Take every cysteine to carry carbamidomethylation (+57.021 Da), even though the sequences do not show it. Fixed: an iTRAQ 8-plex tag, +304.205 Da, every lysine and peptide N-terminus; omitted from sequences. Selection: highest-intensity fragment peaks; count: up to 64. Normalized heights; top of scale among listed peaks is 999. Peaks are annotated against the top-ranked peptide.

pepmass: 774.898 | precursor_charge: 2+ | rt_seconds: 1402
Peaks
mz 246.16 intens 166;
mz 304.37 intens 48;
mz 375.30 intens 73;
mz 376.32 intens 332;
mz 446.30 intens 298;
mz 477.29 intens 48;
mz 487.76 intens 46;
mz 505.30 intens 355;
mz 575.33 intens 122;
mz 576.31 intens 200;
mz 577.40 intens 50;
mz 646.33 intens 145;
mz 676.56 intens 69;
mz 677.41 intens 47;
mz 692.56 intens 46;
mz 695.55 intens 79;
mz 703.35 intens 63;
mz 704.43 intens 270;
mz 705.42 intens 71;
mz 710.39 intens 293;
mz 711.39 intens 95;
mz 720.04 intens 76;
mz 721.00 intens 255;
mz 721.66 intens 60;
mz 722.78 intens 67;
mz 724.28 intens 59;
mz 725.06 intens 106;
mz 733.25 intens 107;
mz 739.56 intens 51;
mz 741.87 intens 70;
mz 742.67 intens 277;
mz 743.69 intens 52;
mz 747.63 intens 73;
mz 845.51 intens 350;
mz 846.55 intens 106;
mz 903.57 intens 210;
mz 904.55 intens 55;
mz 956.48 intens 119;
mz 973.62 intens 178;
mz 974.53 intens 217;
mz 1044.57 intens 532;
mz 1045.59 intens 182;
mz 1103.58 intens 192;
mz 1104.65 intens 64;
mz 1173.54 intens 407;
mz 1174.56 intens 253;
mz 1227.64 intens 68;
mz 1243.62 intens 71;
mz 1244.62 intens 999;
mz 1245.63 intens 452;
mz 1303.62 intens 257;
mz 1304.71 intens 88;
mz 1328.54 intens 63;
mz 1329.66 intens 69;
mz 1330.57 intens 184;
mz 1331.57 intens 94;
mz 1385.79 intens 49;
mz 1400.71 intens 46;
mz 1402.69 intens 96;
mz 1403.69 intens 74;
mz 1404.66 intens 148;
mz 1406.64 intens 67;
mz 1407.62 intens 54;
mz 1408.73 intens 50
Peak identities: 246.16 (y2) | 375.30 (y3) | 376.32 (b1) | 446.30 (y4) | 477.29 (a2) | 505.30 (b2) | 575.33 (y5) | 576.31 (b3) | 577.40 (b3 M+1) | 646.33 (y6) | 676.56 (a4) | 704.43 (b4) | 705.42 (b4 M+1) | 845.51 (y8) | 846.55 (y8 M+1) | 903.57 (b6) | 904.55 (b6 M+1) | 956.48 (b7-H2O or y9-NH3) | 973.62 (y9) | 974.53 (b7) | 1044.57 (y10) | 1045.59 (y10 M+1) | 1103.58 (b8) | 1104.65 (b8 M+1) | 1173.54 (y11) | 1303.62 (b10) | 1304.71 (b10 M+1)
Possible peptides: {"AEAQAQAEAEAR": 0.99}
Monoisotopic mass: 1547.7847 Da
Cleavages seen: 9 of 11
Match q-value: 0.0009
Measured neutral mass: 1547.781 Da
Residues whose order the peaks leave open: A5-Q6, A11-R12

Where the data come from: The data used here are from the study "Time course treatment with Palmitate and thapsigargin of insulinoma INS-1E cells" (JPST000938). The sample is from Rattus rattus. Conditions of this sample: material: INS-1E insulinoma cells; strain: INS-1E. Protease: trypsin. MS2 spectra: CID, acquired on LTQ Orbitrap Velos. Expect fragment mass errors of up to 0.5 m/z.